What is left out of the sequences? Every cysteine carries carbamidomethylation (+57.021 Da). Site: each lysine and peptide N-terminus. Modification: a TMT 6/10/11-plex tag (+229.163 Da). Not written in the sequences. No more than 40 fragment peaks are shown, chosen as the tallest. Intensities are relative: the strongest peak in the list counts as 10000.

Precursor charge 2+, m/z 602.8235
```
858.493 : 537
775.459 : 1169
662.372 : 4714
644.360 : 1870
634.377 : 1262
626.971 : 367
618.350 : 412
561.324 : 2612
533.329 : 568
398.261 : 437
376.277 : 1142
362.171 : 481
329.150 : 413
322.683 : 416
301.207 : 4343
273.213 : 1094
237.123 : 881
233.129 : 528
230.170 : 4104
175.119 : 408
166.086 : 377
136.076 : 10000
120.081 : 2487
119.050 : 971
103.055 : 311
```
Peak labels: 166.086 = y1 +F, 329.150 = y2 +Y, 301.207 = b1 +A, 398.261 = b2 +P, 561.324 = b3 +Y, 662.372 = b4 +T, 775.459 = b5 +L, 644.360 = b4-H2O, 858.493 = b6-H2O, 273.213 = a1, 533.329 = a3, 634.377 = a4, 362.171 = PYT internal, 120.081 = immonium F, 136.076 = immonium Y, 230.170 = cleaved tag
Assignment: APYTLTYF [very strong]
Modified residues: only the fixed ones; Molecular formula: C57[13C]4H86N9[15N]O15; Mass error: -4.5 ppm; Matched intensity: 87%; Bonds covered: 7 of 7; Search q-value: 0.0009; Precursor neutral mass: 1203.632 Da

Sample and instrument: Sample from Danio rerio. Recorded for this sample: material: testis; time: 21 days exposure. The protease here was trypsin. Acquired on Q Exactive.